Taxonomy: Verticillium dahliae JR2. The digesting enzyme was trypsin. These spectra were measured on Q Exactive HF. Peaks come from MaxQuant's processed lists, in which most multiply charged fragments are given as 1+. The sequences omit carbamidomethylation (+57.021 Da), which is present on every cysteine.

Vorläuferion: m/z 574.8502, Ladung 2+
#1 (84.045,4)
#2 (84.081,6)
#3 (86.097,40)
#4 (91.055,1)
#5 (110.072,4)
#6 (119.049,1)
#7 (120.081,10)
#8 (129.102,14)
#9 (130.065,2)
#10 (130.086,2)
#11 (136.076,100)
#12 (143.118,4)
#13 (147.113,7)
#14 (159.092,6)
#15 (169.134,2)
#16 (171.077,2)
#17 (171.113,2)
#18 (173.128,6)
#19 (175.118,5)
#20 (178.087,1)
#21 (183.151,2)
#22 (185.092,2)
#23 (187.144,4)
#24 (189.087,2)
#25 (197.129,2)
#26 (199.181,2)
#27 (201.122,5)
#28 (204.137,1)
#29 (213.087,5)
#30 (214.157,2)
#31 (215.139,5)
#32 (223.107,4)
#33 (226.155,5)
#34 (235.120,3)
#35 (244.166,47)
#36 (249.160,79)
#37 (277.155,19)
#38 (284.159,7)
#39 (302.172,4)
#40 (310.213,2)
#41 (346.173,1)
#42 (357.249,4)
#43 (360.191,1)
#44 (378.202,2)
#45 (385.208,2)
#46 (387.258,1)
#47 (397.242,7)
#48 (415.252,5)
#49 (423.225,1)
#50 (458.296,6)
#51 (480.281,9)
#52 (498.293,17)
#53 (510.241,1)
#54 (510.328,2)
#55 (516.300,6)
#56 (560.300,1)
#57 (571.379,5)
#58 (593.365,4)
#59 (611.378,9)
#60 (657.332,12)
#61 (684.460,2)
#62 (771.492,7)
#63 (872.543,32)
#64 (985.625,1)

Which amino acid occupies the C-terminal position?
Residue: lysine (K).

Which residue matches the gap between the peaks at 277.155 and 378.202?
The separation is 101.047, consistent with threonine (T) at residue mass 101.048.

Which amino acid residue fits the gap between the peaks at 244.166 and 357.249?
The two peaks differ by 113.083; this matches leucine or isoleucine (L/I), residue mass 113.084.

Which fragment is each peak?
y1 +K 147.113
y2 +P 244.166
y3 +I 357.249
y4 +T 458.296
y5 +I 571.379
y6 +L 684.460
y7 +S 771.492
y8 +T 872.543
y9 +L 985.625
b2 +YL 277.155
b3 +T 378.202
y1-H2O 129.102
y1-NH3 130.086
y2-H2O 226.155
b3-H2O 360.191
b5-H2O 560.300
a2 249.160
internal TS-H2O 171.077
internal SL-CO 173.128
internal LT-CO 187.144
internal TS 189.087
internal LT-H2O 197.129
internal SL 201.122
internal LT 215.139
internal LTS-H2O 284.159
internal LTS 302.172
internal LTSL 415.252
immonium K-NH3 84.081
immonium L/I 86.097
immonium Y 136.076

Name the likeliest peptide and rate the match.
YLTSLITIPK
Estimated probability: 0.99

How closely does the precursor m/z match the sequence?
Theoretical m/z 574.8499; mass error +0.5 ppm.